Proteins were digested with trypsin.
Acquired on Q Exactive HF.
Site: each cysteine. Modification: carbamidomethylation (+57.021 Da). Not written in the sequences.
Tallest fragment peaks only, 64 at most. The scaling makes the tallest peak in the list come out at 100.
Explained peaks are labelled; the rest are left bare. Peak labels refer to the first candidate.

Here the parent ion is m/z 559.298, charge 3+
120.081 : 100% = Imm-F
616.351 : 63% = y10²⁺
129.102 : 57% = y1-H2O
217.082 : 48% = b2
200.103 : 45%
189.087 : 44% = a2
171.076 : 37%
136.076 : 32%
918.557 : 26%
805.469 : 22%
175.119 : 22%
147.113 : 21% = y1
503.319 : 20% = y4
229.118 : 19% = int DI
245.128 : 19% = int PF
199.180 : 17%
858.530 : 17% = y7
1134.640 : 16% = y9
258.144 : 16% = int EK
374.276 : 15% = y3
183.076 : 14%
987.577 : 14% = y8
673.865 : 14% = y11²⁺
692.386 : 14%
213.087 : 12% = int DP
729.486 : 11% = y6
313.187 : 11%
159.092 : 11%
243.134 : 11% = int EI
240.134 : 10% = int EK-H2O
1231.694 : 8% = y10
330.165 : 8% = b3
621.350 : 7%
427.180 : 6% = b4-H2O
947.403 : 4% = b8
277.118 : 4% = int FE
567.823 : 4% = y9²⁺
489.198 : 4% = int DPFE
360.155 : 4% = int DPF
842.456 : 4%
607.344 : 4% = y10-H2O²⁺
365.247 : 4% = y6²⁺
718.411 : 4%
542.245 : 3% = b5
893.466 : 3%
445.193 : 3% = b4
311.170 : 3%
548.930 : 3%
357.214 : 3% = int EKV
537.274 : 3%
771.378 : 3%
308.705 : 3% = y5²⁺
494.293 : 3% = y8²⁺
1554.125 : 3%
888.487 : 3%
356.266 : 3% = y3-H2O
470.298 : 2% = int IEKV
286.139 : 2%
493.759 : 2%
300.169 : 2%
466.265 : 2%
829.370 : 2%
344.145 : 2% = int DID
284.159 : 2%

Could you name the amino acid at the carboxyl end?
It is lysine (K).

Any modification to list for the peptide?
No modifications to list.

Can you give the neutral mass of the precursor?
1674.872 Da, from (m/z − 1.00728) × 3.

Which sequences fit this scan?
TDIDPFEEIIEKVK [0.99]

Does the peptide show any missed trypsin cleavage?
n = 1; after K12.

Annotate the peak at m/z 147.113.
You are looking at y1 at m/z 147.113, which corresponds to the last residue (K), charge 1+.

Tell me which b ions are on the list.
b2, b3, b4, b5 and b8.